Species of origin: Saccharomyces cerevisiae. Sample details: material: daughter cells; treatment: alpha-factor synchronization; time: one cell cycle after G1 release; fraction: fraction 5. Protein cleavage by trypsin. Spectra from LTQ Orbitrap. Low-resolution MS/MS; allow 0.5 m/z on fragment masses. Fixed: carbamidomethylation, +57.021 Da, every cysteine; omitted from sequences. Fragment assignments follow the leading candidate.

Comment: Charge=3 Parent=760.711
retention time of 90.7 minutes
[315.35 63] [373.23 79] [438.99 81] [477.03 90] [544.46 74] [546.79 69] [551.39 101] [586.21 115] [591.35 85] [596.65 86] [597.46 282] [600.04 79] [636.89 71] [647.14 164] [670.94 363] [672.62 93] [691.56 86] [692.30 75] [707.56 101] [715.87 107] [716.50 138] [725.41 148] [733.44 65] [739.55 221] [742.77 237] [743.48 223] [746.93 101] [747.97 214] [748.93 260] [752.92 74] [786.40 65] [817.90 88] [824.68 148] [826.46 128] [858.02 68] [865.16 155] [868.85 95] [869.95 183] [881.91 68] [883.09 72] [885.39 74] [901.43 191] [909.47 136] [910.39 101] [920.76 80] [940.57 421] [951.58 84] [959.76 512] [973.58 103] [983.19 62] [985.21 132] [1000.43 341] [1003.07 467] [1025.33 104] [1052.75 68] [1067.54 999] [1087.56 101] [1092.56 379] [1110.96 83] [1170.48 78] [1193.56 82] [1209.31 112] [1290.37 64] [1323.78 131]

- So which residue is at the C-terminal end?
  Lysine, K.

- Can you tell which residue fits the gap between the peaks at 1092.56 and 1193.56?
  Gap of 101.00 observed, consistent with residue mass 101.05 for threonine (T).

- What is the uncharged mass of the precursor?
  That works out to 2279.111 Da: (m/z − 1.00728) × 3.

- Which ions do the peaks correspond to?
  647.14 = y5, 1092.56 = y9, 546.79 = y9^2, 1193.56 = y10, 597.46 = y10^2, 670.94 = y11^2, 824.68 = y14^2, 959.76 = y17^2, 940.57 = b9, 1087.56 = b10, 817.90 = b15^2, 881.91 = b16^2, 1003.07 = b18^2, 1067.54 = b19^2, 743.48 = y6-17, 746.93 = y13-18^2

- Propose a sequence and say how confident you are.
  #1 VYVVATHGIFTGDCLEELEK: 0.99

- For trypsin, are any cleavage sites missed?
  The peptide contains none.

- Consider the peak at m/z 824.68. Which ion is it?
  Ion y14^2 is the peak at m/z 824.68: the last 14 residues (HGIFTGDCLEELEK), charge 2+.